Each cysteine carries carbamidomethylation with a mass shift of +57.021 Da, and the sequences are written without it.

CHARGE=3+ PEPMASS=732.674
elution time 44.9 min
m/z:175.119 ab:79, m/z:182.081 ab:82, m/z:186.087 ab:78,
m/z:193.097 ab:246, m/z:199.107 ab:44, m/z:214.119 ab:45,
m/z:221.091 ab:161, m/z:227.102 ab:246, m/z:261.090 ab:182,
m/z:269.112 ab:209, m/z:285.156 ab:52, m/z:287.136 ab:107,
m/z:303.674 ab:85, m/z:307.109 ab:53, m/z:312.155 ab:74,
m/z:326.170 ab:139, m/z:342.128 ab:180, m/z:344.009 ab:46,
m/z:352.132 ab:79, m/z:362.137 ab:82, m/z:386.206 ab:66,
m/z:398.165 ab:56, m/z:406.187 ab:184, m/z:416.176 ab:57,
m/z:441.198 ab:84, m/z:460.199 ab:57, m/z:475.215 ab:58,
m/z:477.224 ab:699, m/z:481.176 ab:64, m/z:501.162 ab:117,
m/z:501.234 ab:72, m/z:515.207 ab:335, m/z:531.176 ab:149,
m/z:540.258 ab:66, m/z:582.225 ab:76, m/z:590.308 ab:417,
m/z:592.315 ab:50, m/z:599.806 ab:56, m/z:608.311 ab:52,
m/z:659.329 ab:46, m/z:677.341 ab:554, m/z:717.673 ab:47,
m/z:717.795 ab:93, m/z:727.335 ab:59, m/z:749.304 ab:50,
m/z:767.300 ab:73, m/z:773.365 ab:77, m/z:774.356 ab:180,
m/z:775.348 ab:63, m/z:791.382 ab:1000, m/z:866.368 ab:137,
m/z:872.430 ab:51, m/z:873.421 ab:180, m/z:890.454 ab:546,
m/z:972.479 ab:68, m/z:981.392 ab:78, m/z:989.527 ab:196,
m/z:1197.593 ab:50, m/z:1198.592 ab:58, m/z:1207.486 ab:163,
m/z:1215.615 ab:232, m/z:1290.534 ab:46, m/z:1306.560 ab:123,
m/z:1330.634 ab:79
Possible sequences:
  GYMETGQVDPEVVNSIACAR: almost certain
Intensity explained: 80% | Backbone bonds with an ion: 15 of 19 | Organism: Dictyostelium discoideum
What each peak is:
- 791.382: y7
- 477.224: y4
- 677.341: y6
- 890.454: y8
- 590.308: y5
- 193.097: a2
- 227.102: internal-PE
- 1215.615: y11
- 989.527: y9
- 406.187: y3
- 261.090: internal-ME
- 873.421: y8-NH3
- 342.128: internal-DPE
- 774.356: y7-NH3
- 1207.486: b11
- 221.091: b2
- 326.170: internal-PEV
- 866.368: b8
- 1306.560: b12
- 287.136: internal-TGQ
- 441.198: internal-VDPE
- 362.137: internal-MET
- 352.132: b3
- 175.119: y1
- 1330.634: y12
- 981.392: b9
- 186.087: internal-GQ
- 773.365: y7-H2O
- 582.225: b5
- 312.155: internal-VDP
- 767.300: b7
- 386.206: internal-TGQV
- 481.176: b4
- 1198.592: y11-NH3
- 460.199: y4-NH3
- 416.176: internal-ETGQ
- 599.806: y11-NH3 2+
- 285.156: internal-GQV
- 608.311: y11 2+
- 872.430: y8-H2O
- 1197.593: y11-H2O
- 659.329: y6-H2O
- 214.119: internal-VN
- 199.107: internal-PE-CO

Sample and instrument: Sample source (organism): Dictyostelium discoideum. Sample details: material: culture supernatant (secretome); treatment: starvation; time: 6 h; medium: phosphate buffer-sorbitol with 100 µM CaCl2. Digestion: trypsin. These spectra were measured on Q Exactive.